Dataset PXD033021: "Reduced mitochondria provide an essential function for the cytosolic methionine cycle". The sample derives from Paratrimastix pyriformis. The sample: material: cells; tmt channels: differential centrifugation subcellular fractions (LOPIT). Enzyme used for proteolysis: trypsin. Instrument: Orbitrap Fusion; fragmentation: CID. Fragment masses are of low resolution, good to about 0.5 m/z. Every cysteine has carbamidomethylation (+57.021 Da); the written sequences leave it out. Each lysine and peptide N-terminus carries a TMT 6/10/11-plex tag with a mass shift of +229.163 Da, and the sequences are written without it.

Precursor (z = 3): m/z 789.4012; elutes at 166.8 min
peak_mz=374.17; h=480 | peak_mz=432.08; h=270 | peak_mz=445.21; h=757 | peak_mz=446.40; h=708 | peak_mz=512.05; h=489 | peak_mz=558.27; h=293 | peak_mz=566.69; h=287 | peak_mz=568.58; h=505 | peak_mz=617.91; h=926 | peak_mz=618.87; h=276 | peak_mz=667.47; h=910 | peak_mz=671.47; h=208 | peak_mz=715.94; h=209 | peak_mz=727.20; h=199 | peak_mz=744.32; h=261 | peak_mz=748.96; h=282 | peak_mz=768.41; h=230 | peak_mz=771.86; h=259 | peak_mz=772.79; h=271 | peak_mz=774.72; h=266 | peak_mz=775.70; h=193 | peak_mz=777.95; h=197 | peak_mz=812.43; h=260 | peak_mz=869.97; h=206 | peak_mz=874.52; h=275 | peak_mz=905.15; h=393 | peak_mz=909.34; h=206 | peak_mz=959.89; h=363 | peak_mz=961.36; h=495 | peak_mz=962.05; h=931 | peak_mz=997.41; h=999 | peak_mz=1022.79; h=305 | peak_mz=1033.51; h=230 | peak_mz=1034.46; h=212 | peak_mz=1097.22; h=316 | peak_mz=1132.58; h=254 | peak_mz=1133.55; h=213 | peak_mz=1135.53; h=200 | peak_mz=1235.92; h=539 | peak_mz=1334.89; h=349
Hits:
#1 EFWQAMLVVCEDAIAQAR | very likely
PTMs: only the fixed ones
Theoretical neutral mass: 2365.1762 Da
Error: +2.4 ppm
Matched intensity: 44%
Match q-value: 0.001
Source protein: Splicing factor Cactin (PAPYR_9748, A0ABQ8UEU6)
Position in protein: 251-268
Organism: Paratrimastix pyriformis
Precursor neutral mass: 2365.182 Da
Residues the ladder does not order: E1-L7, C10-E11, D12-A13, Q16-R18
Annotation: 374.17 is y3, 445.21 is y4, 558.27 is y5, 744.32 is y7, 1033.51 is y9, 1132.58 is y10, 566.69 is y10 2+, 1135.53 is b7, 617.91 is b8 2+, 667.47 is b9 2+, 905.15 is b13 2+, 961.36 is b14 2+, 997.41 is b15 2+, 1133.55 is y10 13C